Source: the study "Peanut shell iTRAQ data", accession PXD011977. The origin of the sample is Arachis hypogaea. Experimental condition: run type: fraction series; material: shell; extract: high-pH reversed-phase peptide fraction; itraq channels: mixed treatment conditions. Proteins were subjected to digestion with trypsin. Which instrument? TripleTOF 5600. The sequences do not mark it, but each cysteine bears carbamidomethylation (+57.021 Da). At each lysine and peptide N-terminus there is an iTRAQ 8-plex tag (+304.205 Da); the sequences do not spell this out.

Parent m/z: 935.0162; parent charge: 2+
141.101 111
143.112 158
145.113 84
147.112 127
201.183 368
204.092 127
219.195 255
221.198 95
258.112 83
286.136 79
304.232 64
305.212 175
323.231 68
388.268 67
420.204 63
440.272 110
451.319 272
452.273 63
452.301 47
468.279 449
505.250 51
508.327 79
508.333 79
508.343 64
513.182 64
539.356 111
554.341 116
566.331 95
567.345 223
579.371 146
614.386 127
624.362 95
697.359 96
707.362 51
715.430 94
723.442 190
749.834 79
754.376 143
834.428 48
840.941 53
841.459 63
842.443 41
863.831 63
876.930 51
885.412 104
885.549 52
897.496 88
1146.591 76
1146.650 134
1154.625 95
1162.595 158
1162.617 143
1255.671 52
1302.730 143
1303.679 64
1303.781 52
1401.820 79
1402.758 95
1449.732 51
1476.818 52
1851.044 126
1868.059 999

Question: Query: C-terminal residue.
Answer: Lysine, written K.

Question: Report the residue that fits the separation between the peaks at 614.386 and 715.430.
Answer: Subtraction gives 101.044, which matches the residue mass of threonine (T) (101.048).

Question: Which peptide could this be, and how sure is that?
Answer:
1. YVGVSSSGITYK | 0.99

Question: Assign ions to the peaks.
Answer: 305.212 (cleaved tag), 440.272 (a1), 451.319 (y1), 468.279 (b1), 539.356 (a2), 567.345 (b2), 614.386 (y2), 624.362 (b3), 715.430 (y3), 723.442 (b4), 885.549 (y5), 897.496 (b6), 1146.650 (y8), 1154.625 (b9), 1255.671 (b10), 1302.730 (y10)